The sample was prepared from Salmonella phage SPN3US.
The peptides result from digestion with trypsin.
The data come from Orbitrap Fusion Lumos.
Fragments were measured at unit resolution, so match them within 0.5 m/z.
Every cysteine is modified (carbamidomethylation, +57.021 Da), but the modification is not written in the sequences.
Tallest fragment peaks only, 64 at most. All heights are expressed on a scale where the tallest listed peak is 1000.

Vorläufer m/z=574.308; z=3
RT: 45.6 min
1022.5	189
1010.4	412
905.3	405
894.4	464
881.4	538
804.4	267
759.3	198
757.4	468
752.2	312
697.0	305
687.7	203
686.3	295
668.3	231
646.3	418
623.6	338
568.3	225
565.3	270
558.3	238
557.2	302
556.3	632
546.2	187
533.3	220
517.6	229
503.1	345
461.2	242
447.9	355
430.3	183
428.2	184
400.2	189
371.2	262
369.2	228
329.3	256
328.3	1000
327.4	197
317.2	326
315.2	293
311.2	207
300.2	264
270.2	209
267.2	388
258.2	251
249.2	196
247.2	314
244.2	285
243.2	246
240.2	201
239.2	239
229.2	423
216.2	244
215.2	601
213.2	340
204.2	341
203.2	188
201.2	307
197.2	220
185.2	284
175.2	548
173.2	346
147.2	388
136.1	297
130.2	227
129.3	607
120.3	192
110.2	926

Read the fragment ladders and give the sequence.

Since the precursor at m/z 574.308 has charge 3+, its neutral mass is 1719.902 Da.

y series, read from the C-terminus, starting from water plus a proton (19.018):
y1 175.2: +156.2 = R
y3 317.2: +142.0 = possibly A + A
y4 430.3: +113.1 = L/I
y6 686.3: +256.0 = possibly K/Q + K/Q
y7 757.4: +71.1 = A
y8 894.4: +137.0 = H
y9 1022.5: +128.1 = K/Q
Gap between the last y ion and the whole peptide (MH+): 698.4 = a gap, left open

From these steps alone: [698.4 Da](K/Q)HA[256.0 Da]L[142.0 Da]R. Leu and Ile weigh the same, so both are written L.

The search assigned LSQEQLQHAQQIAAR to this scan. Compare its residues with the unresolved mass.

The gap of 698.4 is LSQEQL, calculated 698.360.
The gap of 256.0 is QQ, calculated 256.117.
The gap of 142.0 is AA, calculated 142.074.
Peptide mass: 1719.902 Da (calculated).

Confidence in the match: secure, 99%
Peak identities: 110.2 -> immonium H, 173.2 -> a2, 175.2 -> y1, 201.2 -> b2, 300.2 -> y3-NH3, 311.2 -> b3-H2O, 317.2 -> y3, 430.3 -> y4, 447.9 -> y8++, 646.3 -> b11++, 686.3 -> y6, 697.0 -> y12++, 757.4 -> y7, 804.4 -> y14++, 894.4 -> y8, 1022.5 -> y9